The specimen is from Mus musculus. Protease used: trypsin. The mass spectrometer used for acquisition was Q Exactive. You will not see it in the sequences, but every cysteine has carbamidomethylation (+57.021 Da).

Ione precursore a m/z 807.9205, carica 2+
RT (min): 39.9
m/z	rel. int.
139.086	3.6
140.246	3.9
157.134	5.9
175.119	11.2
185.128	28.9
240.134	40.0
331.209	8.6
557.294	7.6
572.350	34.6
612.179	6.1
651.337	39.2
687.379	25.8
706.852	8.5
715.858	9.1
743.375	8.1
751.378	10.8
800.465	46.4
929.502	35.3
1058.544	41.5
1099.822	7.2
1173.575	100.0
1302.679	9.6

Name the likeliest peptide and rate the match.
#1 IAEKDEEIDQLK[Formyl]R | 0.90

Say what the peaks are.
1173.575 → y9
800.465 → y6
1058.544 → y8
651.337 → y10(2+)
929.502 → y7
572.350 → y4
185.128 → b2
687.379 → y5
175.119 → y1
751.378 → y12(2+)
715.858 → y11(2+)
331.209 → y2
706.852 → y11-H2O(2+)
557.294 → b5
157.134 → a2

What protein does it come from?
Myosin-2 (Myh2, G3UW82), residues 1583 to 1595 (shared; other genes: 3).